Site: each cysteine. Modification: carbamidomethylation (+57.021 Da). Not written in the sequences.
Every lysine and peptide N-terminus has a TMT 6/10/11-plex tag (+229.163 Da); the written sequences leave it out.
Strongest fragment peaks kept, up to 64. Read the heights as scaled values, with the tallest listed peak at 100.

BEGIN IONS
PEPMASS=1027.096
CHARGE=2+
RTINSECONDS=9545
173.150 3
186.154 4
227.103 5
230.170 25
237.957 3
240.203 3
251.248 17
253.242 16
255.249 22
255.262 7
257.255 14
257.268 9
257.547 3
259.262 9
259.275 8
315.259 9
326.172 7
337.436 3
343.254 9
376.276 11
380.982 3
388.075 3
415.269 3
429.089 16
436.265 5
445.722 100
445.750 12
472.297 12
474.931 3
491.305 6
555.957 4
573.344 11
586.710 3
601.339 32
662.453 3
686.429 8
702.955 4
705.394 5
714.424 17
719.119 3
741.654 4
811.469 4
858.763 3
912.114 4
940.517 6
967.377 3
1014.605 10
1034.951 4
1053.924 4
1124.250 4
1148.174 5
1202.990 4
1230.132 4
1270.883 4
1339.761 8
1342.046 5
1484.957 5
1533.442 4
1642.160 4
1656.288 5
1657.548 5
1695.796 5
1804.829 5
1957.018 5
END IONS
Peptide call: IEEIPEVPLVVDDK
Certainty: 99%
PTMs: only the fixed ones
Formula: C88[13C]8H159N17[15N]2O29
Calculated monoisotopic mass: 2052.1760 Da
Cleavages seen: 10 of 13
Stretches of unproven order: P8-V10, V11-D12
Fragment annotation: 230.170 -> whole tag, 315.259 -> a1, 326.172 -> int PEV, 343.254 -> b1, 376.276 -> y1, 472.297 -> b2, 491.305 -> y2, 573.344 -> a3, 601.339 -> b3, 686.429 -> a4, 705.394 -> y4, 714.424 -> b4, 811.469 -> b5, 940.517 -> b6, 1014.605 -> y7, 1339.761 -> y10

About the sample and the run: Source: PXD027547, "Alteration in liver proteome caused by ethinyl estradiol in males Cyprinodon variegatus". The sample under study is from Cyprinodon variegatus. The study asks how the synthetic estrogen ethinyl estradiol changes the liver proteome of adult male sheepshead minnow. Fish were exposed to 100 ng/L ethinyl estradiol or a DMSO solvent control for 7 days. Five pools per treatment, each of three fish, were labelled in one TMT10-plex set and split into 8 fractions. Digestion of the proteins employed trypsin. MS/MS acquired on LTQ Orbitrap Elite.